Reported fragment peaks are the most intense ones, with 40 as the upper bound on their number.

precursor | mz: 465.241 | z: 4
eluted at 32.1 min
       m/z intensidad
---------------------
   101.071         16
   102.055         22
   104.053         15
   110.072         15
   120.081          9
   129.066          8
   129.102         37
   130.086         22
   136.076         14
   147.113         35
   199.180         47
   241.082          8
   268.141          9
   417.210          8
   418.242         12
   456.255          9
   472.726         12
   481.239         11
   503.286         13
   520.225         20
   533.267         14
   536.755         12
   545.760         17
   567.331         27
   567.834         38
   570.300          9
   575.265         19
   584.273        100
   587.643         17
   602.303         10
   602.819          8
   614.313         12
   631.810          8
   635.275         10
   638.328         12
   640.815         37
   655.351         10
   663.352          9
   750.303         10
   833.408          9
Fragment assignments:
129.102	y_1-H2O
147.113	y_1
102.055	immonium E
130.086	y_1-NH3
545.760	y_9++
101.071	a_1
536.755	y_9-H2O++
472.726	y_8-NH3++
638.328	b_5-NH3
481.239	y_8++
655.351	b_5
602.303	y_10++
268.141	b_2-NH3
833.408	y_7
417.210	y_7++
Peptide call: QRIQELEQSAREQDK
How sure: high, 90%
Formula: C75H128N26O29; Matched intensity: 33%; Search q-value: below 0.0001; Neutral mass: 1856.935 Da

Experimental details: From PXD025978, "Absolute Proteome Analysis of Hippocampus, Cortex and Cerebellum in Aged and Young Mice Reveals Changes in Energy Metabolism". Sample from Mus musculus. Sample details: strain: C57BL/10J; extract: SDS lysate, MED FASP LysC and trypsin digest. The digest was prepared with trypsin. The fragmentation method was HCD, and the measurements were made on Q Exactive HF.